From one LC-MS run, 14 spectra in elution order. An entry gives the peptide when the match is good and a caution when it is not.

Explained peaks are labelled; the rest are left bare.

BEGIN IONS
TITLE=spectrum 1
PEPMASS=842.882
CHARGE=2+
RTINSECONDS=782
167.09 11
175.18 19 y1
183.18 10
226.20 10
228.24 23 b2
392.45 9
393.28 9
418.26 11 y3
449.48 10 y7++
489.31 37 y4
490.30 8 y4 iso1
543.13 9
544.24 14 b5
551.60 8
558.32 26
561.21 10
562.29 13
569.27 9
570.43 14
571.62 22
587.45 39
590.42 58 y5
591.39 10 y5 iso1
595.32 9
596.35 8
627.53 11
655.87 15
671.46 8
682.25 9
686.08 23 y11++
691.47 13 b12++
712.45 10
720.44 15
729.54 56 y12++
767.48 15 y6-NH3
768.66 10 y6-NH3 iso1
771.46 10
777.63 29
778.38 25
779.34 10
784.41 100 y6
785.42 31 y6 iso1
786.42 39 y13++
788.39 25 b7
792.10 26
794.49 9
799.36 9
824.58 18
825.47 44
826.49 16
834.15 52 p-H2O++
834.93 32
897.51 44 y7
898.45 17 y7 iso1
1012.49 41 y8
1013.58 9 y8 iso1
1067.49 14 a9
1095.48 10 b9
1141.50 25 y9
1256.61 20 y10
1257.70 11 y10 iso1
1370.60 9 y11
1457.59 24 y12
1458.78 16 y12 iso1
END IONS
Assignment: LNSNDEDIH[Carbamidomethyl]TANER
Estimated confidence: highly likely, 90%
Calculated monoisotopic mass: 1683.7449 Da
Organism: Homo sapiens
Order not shown by the fragments: none

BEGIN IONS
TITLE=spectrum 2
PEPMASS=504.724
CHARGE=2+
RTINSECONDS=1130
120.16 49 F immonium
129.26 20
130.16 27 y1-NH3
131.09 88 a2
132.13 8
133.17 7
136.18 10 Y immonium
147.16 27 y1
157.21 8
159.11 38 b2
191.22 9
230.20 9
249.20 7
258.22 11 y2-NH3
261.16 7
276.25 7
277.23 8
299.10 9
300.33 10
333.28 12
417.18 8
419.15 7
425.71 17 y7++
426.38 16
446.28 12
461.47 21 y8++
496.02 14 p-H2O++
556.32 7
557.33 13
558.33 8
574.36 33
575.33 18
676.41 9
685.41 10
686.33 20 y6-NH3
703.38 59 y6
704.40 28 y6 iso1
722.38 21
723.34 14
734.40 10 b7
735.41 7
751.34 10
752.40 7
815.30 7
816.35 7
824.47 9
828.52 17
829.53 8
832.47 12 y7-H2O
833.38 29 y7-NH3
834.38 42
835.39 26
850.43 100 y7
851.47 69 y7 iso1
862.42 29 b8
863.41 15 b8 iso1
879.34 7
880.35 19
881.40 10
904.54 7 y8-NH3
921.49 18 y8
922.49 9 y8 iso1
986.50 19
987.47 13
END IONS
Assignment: SAFEYGGQK, carrying a sodium ion in place of a proton (+21.982 Da) at an undetermined site
Estimated confidence: highly likely, 90%
Organism: Homo sapiens

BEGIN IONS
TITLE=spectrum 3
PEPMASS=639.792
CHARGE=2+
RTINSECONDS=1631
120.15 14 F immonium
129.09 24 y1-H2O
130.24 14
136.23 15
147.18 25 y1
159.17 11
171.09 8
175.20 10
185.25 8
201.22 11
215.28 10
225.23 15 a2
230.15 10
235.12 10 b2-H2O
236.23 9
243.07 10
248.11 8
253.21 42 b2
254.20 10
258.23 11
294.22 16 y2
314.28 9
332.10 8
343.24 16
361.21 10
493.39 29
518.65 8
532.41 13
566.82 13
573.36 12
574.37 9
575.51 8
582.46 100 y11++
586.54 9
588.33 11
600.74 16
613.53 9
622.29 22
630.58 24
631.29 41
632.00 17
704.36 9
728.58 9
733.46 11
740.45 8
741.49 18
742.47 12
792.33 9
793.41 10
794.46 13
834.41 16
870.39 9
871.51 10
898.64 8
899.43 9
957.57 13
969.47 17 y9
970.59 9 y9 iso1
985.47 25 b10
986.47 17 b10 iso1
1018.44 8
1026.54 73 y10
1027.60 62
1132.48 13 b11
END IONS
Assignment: DHGGALGPEEFK plus a sodium ion in place of a proton (+21.982 Da), site not determined
Estimated confidence: highly likely, 90%
Organism: Homo sapiens

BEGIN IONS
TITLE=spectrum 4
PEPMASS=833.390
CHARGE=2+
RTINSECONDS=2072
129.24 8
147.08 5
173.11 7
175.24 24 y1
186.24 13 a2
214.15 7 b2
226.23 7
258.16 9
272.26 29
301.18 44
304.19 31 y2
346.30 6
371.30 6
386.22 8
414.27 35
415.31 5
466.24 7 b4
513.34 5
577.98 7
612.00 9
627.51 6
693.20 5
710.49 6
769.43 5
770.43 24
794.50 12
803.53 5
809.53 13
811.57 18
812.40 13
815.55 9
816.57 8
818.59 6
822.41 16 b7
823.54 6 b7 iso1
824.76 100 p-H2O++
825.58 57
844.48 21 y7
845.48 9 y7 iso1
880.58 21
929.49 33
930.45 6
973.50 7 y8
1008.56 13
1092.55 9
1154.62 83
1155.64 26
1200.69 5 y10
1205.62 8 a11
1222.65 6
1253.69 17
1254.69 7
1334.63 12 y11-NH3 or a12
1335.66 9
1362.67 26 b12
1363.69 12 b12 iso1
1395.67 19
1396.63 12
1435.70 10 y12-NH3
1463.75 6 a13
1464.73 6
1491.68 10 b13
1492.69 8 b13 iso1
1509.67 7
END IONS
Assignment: NVTELNEPLSNEER + a sodium ion in place of a proton (+21.982 Da) (site open)
Estimated confidence: less likely, 35%
Runners-up: anything else (more likely than not, 65%)

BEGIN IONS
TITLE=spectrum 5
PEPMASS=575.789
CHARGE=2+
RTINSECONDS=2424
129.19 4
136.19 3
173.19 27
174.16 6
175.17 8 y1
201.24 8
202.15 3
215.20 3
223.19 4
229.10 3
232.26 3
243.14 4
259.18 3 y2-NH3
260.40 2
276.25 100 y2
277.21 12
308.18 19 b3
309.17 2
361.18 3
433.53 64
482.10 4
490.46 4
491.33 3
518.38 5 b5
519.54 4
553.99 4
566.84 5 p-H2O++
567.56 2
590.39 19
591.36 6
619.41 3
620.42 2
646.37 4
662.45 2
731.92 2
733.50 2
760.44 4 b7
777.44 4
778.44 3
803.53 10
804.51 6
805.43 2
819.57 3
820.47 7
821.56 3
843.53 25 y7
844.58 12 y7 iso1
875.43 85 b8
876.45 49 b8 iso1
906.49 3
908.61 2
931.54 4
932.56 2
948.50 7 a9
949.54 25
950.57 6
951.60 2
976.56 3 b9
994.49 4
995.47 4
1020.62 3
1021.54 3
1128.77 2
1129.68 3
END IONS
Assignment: IGDPLLEDTR and a sodium ion in place of a proton (+21.982 Da), position not fixed by the fragments
Estimated confidence: highly likely, 90%
Organism: Homo sapiens

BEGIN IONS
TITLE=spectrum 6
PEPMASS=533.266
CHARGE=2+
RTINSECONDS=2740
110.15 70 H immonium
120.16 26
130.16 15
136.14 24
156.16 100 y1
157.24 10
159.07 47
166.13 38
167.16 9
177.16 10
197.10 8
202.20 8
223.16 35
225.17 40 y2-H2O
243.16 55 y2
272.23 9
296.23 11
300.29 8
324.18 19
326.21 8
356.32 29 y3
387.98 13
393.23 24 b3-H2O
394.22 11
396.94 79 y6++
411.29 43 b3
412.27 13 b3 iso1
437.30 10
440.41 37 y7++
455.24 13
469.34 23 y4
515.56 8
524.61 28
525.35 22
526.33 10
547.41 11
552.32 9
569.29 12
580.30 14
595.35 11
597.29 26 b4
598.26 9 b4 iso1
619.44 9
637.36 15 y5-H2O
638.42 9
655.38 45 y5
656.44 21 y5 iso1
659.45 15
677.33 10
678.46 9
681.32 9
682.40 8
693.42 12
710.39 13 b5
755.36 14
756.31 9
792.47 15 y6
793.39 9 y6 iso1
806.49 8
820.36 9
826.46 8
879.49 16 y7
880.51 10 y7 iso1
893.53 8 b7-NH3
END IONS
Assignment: WSHWILSH
Estimated confidence: almost certain, 99%
Calculated monoisotopic mass: 1064.5192 Da
Organism: Homo sapiens
Order not shown by the fragments: none

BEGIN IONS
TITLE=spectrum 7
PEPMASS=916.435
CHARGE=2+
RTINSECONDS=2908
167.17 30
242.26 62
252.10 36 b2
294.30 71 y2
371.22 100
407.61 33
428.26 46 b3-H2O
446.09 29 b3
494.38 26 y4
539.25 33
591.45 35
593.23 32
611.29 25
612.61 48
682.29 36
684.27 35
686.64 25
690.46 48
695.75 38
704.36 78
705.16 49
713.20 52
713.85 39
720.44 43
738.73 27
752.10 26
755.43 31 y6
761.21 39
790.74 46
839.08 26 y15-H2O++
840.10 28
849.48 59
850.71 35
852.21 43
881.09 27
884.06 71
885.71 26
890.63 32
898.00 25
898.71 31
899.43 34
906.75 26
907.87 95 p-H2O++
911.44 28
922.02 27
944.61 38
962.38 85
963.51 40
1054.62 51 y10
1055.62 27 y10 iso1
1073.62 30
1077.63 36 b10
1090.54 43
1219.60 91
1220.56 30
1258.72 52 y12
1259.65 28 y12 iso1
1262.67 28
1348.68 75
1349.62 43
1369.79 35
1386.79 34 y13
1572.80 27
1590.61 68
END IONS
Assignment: HNH[Carbamidomethyl]QGFGAGNFNSLFK
Estimated confidence: more likely than not, 75%
Runners-up: anything else (less likely, 25%)

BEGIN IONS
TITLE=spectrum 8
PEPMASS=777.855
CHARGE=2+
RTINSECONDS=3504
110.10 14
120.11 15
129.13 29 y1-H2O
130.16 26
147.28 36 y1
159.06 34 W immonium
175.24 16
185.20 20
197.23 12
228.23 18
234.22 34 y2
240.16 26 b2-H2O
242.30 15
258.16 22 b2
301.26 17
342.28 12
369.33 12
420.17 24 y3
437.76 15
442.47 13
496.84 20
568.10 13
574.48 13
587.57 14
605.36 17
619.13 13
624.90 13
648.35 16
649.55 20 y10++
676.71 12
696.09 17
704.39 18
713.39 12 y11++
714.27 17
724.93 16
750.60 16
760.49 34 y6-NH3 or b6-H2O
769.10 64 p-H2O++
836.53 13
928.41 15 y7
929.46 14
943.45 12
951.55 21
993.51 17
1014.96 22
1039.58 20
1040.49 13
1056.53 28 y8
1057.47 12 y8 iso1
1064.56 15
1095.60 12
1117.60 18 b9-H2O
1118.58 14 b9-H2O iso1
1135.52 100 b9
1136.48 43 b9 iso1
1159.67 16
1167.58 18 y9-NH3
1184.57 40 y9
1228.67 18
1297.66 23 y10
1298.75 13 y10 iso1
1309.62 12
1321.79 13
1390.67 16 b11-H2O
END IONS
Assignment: EQLQQEIEDWSK and a sodium ion in place of a proton (+21.982 Da), position not fixed by the fragments
Estimated confidence: highly likely, 90%
Organism: Homo sapiens

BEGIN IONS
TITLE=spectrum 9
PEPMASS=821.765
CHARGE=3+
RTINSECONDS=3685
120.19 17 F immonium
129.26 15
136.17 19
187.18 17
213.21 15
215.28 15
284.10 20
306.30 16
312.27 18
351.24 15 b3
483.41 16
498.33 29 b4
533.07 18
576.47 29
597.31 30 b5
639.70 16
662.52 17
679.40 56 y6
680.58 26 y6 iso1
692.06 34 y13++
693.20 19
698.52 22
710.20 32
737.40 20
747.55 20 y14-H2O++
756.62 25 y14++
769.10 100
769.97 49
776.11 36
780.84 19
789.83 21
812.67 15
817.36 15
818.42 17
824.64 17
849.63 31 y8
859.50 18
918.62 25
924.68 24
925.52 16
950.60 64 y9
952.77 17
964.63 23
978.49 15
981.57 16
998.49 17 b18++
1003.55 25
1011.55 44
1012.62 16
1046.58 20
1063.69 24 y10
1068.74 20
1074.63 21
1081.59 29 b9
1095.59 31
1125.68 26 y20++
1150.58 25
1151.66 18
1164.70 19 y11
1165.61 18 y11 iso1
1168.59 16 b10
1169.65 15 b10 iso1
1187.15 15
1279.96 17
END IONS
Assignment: NVHFVLNQESMTLTGLPNHLAK
Estimated confidence: almost certain, 99%
Calculated monoisotopic mass: 2462.2740 Da
Organism: Homo sapiens
Order not shown by the fragments: N1-V2, L6-Q8, G15-L16, P17-N18, H19-K22

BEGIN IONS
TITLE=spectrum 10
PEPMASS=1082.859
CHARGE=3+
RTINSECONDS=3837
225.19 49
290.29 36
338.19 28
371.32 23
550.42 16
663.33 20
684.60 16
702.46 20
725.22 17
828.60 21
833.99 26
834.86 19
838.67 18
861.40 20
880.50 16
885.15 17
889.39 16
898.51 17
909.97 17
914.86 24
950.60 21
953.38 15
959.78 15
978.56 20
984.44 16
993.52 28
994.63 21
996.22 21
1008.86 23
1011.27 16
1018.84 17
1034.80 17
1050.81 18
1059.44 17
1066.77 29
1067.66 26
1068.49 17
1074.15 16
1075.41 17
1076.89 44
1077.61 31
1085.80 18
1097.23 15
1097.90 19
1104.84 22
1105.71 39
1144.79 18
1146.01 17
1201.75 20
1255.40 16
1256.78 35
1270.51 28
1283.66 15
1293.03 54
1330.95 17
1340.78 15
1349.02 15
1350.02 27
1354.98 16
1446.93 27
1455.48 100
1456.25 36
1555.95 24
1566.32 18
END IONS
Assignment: unidentified

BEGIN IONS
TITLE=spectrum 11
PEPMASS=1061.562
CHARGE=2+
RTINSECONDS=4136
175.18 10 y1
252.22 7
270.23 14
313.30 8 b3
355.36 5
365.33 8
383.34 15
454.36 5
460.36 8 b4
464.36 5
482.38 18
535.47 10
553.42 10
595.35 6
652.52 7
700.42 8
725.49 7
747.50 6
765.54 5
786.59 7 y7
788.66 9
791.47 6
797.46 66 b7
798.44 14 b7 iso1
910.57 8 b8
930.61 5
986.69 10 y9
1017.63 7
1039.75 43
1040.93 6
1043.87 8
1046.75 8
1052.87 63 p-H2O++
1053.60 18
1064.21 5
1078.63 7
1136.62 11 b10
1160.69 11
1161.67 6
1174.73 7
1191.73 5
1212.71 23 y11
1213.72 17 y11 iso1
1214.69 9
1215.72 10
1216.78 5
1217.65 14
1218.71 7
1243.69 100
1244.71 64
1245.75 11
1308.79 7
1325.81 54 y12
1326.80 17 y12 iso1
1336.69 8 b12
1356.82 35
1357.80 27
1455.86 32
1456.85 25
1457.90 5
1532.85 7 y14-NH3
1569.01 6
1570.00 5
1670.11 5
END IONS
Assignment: IAQFLSDIPETVPLSTVNR plus a sodium ion in place of a proton (+21.982 Da), site not determined
Estimated confidence: about even, 40%
Runners-up: anything else (about even, 60%)

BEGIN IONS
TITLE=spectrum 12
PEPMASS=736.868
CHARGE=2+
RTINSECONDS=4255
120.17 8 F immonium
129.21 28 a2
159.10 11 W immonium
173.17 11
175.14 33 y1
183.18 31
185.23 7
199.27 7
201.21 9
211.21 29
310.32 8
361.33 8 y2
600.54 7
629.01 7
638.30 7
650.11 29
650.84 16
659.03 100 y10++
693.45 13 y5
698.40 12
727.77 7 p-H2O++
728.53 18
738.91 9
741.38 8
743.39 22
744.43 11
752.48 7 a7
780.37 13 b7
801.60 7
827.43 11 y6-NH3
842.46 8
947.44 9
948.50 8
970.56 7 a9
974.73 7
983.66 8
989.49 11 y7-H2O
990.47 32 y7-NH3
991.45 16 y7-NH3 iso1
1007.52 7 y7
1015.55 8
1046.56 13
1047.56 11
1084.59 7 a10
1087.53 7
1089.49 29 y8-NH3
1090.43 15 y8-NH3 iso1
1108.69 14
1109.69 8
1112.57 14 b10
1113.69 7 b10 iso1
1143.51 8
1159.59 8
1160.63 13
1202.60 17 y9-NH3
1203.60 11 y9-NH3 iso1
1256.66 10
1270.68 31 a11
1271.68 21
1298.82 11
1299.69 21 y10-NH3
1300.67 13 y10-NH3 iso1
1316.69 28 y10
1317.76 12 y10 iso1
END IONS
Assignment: GVPLVYEAFNWR, carrying a sodium ion in place of a proton (+21.982 Da) at an undetermined site
Estimated confidence: highly likely, 90%
Organism: Homo sapiens

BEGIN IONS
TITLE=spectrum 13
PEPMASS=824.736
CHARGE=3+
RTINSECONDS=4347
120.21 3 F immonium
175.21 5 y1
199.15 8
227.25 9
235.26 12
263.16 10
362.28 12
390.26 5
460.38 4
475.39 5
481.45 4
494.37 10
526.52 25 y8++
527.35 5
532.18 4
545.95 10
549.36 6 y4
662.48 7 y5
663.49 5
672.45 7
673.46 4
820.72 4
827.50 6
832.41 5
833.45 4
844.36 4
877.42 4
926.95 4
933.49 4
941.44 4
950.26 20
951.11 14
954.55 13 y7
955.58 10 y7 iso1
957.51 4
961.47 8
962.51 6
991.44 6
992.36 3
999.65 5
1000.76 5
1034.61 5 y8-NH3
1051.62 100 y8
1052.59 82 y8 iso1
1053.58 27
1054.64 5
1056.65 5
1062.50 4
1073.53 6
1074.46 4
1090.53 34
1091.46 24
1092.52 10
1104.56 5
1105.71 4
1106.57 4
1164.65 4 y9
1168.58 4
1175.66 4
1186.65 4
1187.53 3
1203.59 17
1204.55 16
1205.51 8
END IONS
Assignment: VFIM[Carbamidomethyl]DNC[Carbamidomethyl]EELIPEYLNFIR
Estimated confidence: less likely, 30%
Runners-up: VFIMD[Carbamidomethyl]NC[Carbamidomethyl]EELIPEYLNFIR (less likely, 20%); VFIMDNC[Carbamidomethyl]EE[Carbamidomethyl]LIPEYLNFIR (less likely, 15%); VFIMDNC[Carbamidomethyl]E[Carbamidomethyl]ELIPEYLNFIR (less likely, 5%); anything else (less likely, 30%)
Too few site-determining ions to place the modification firmly.

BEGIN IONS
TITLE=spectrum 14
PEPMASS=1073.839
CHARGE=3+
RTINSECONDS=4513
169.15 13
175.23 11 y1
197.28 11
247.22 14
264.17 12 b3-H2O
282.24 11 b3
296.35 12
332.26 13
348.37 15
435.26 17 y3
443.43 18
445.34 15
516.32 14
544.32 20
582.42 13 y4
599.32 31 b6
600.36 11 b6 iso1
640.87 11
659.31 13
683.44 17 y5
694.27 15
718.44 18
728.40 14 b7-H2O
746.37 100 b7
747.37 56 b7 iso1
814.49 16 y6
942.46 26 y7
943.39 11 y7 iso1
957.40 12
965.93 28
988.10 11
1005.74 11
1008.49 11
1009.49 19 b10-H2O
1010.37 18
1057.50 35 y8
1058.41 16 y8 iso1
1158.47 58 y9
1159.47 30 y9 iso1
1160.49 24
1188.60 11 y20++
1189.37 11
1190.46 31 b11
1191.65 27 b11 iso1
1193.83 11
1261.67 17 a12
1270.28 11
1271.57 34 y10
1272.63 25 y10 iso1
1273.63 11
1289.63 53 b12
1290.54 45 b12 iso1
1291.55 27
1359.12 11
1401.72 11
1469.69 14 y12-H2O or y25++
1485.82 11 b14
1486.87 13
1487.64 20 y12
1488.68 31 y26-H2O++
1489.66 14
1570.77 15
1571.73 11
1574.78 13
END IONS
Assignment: HSGGFIFPPSYVPVVM[Oxidation]SELTDQMTFMER with an M+1 precursor
Estimated confidence: almost certain, 98%
Calculated monoisotopic mass: 3217.4923 Da
Organism: Homo sapiens
Order not shown by the fragments: H1-G3, G4-I6, P9-Y11, P13-V14, V15-M16, S17-E18, M26-E27

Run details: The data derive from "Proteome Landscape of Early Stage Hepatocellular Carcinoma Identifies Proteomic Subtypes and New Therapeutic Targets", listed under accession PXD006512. Material from Homo sapiens was analysed. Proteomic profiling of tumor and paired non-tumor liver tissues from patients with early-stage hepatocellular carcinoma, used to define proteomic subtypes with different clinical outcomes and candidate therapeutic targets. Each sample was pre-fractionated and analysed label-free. The digesting enzyme was trypsin. Fragment spectra were generated by HCD and measured on Orbitrap Fusion. Fragment m/z values are accurate only to about 0.5.